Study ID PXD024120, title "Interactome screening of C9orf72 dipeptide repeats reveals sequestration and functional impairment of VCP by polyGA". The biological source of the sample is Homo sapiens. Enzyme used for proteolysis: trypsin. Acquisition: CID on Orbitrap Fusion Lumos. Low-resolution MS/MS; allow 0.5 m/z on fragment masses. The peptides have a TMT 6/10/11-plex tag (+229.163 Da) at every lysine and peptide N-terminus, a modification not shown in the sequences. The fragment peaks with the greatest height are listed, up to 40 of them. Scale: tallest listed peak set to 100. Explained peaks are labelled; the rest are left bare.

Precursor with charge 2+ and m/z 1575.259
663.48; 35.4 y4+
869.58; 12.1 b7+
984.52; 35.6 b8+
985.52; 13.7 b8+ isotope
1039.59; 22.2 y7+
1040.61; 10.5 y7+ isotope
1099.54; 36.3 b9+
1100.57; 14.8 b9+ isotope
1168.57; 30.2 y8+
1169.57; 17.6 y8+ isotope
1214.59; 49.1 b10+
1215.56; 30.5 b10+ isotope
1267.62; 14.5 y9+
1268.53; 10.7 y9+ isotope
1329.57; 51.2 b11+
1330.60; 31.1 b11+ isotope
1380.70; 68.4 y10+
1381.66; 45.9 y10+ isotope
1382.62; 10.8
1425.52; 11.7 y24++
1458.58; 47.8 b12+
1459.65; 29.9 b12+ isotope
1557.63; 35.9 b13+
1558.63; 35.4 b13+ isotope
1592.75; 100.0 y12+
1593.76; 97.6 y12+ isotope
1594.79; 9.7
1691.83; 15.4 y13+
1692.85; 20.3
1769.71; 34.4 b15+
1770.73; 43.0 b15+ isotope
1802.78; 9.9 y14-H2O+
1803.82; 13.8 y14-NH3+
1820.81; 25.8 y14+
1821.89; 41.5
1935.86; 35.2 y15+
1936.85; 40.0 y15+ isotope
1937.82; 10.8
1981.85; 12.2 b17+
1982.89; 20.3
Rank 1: APLATGEDDDDEVPDLVENFDEASK (confident)
Molecular formula: C129[13C]8H211N29[15N]2O53
Calculated monoisotopic mass: 3148.4978 Da
Matched intensity: 91%
Bond coverage: 13 of 24
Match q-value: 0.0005
From protein: Transcription factor BTF3 (BTF3, P20290)
Taxon: Homo sapiens
Neutral mass: 3148.503 Da
Stretches of unproven order: P2-E7, P14-D15, N19-D21, E22-K25